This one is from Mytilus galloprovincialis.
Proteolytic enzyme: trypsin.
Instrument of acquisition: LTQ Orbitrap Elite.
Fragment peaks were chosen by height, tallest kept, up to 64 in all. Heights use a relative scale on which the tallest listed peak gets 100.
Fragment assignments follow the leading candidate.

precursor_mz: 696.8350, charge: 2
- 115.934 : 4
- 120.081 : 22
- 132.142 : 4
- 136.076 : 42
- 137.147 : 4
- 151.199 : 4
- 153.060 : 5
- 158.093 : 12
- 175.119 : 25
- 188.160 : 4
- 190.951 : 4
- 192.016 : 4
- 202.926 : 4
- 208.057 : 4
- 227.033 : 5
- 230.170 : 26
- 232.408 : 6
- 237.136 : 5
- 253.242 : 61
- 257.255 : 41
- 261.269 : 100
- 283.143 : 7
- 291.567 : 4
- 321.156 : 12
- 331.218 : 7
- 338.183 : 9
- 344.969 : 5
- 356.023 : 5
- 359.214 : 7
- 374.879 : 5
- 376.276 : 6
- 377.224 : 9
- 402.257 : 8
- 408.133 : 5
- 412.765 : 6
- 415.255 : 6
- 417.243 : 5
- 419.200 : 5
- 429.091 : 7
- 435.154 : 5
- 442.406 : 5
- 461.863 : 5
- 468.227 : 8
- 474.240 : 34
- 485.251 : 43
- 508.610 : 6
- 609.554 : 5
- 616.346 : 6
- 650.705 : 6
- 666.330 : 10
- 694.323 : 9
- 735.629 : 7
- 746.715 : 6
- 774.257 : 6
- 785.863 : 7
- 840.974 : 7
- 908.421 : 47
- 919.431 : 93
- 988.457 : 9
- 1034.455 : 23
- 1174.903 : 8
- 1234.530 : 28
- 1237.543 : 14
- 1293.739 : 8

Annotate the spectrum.
175.119 is y1 +R, 338.183 is y2 +Y, 485.251 is y3 +F, 919.431 is y7, 1034.455 is y8 +D, 359.214 is b1 +[TMT6plex]-E, 474.240 is b2 +D, 694.323 is b4 +GY, 908.421 is b6 +VD, 158.093 is y1-NH3, 321.156 is y2-NH3, 468.227 is y3-NH3, 331.218 is a1, 666.330 is a4, 120.081 is imm F, 136.076 is imm Y, 230.170 is tag ion

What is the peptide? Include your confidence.
  [TMT6plex]-EDGYVDFYR	0.99